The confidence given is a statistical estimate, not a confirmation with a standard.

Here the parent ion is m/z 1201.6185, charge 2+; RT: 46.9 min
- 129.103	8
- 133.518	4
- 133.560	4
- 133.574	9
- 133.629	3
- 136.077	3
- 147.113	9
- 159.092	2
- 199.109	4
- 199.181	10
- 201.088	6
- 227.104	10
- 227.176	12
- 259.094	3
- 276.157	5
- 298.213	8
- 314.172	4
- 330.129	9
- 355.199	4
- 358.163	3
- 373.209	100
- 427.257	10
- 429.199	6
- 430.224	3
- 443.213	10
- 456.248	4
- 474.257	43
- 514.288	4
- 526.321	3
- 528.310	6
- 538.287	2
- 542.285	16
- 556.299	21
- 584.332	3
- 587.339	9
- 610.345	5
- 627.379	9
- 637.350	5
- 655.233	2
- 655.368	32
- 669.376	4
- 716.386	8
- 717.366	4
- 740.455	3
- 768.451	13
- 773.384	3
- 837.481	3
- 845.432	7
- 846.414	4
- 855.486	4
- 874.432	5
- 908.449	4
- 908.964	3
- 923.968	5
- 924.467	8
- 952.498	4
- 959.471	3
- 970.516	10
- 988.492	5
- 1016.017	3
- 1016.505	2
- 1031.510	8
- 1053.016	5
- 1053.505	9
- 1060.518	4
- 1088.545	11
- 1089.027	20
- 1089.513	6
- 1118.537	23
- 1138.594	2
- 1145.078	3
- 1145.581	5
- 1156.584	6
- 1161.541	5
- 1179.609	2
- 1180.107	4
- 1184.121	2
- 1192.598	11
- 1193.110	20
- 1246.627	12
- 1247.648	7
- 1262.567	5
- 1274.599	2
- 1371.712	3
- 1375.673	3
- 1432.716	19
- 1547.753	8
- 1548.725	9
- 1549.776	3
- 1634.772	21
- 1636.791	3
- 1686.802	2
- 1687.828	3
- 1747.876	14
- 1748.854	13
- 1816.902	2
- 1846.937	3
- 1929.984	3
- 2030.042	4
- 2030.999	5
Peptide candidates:
1. LLAEEVLSDWKSWEEITPEK (prob. 99%)
Elemental formula: C110H168N24O36
Calculated mass: 2401.2053 Da
Explained intensity: 74%
Observed mass: 2401.222 Da
Peak labels:
129.103 y1-H2O
147.113 y1
159.092 imm W
199.109 internal-TP
199.181 a2
201.088 internal-AE
227.104 internal-PE
227.176 b2
259.094 internal-EE
276.157 y2
298.213 b3
314.172 internal-LAE
330.129 internal-AEE
355.199 y3-H2O
358.163 internal-EEV
373.209 y3
427.257 b4
429.199 internal-AEEV
443.213 internal-LAEE
456.248 y4-H2O
474.257 y4
538.287 b5-H2O
556.299 b5
587.339 y5
637.350 b6-H2O
655.368 b6
716.386 y6
740.455 a7
768.451 b7
837.481 b8-H2O
845.432 y7
855.486 b8
874.432 y14++
908.449 b15++
923.968 y15++
924.467 y15++ iso1
952.498 b9-H2O
970.516 b9
988.492 y16++
1031.510 y8
1053.016 y17++
1088.545 y18++
1118.537 y9
1138.594 b10-H2O
1145.078 y19++
1145.581 y19++ iso1
1156.584 b10
1192.598 parent-H2O++
1193.110 parent-NH3++
1246.627 y10
1371.712 b12
1432.716 y11
1547.753 y12
1634.772 y13
1747.876 y14
1846.937 y15
2030.042 b17

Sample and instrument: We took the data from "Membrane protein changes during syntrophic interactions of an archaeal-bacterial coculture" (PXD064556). Organisms in this study: Nitratidesulfovibrio vulgaris str. Hildenborough and Methanococcus maripaludis S2. Experimental condition: treatment: monoculture; material: whole cells; medium: CCMA medium, anaerobic, 37 °C; time: stationary phase. Protease: trypsin. Spectra from Orbitrap Exploris 480, fragmentation method HCD.